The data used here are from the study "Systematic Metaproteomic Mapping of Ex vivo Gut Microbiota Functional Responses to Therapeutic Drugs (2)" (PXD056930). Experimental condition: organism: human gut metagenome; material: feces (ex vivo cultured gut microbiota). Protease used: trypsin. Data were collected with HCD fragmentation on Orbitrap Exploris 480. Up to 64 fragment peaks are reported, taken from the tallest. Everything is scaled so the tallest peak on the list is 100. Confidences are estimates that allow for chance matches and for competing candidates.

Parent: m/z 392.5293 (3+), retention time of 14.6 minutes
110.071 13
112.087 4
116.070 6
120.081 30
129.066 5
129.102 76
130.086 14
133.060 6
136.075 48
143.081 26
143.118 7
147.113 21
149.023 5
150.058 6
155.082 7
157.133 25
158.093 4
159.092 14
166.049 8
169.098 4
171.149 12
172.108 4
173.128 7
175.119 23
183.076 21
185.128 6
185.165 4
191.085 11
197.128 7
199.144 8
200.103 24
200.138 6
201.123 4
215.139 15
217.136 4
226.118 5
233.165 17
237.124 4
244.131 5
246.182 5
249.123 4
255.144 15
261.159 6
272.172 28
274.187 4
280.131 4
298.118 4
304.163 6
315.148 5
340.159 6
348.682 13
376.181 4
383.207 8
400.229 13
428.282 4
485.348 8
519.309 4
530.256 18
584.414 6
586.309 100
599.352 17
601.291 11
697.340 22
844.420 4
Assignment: SMIDKAPEER - leaning
Marked peaks: 112.09 is imm R-NH3, 158.09 is y1-NH3, 175.12 is y1, 191.09 is a2, 304.16 is y2, 315.15 is b6-NH3^2, 530.26 is y4, 601.29 is y5, 844.42 is y7